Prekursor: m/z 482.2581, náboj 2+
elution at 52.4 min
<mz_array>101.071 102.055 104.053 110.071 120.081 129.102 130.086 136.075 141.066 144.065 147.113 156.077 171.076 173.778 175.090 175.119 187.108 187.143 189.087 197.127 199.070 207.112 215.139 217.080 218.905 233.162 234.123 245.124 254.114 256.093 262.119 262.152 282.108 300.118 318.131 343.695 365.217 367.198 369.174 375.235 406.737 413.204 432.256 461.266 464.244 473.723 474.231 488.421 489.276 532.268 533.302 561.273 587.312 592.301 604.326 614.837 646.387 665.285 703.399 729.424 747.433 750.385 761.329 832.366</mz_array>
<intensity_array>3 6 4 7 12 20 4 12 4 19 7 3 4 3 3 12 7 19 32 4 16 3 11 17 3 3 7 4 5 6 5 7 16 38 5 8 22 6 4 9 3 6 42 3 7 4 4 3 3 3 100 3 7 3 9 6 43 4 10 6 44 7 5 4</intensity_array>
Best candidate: DTTLTGLSR (99%)
Mods: none; Mass error: -1.7 ppm; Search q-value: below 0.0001; From protein: Trifunctional enzyme subunit alpha, mitochondrial (Hadha, G3GXQ3); Residues: 391-399; Organism: Cricetulus griseus
Matched peaks: 533.30 = y5; 747.43 = y7; 646.39 = y6; 432.26 = y4; 300.12 = b3-H2O; 189.09 = a2; 365.22 = y7-H2O²⁺; 187.14 = internal TL-CO; 217.08 = b2; 199.07 = b2-H2O; 175.12 = y1; 215.14 = internal TL; 375.24 = y3; 262.15 = y2; 413.20 = b4-H2O; 729.42 = y7-H2O; 318.13 = b3; 197.13 = internal TL-H2O; 245.12 = y2-NH3; 532.27 = b5

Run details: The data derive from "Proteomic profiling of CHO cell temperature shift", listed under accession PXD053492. Sample source (organism): Cricetulus griseus. Experimental condition: strain: CHO-K1 (monoclonal antibody producing); material: cells; medium: SFM-II; treatment: temperature shift to 31 °C. Proteolysis: trypsin. Acquisition: HCD on Orbitrap Eclipse.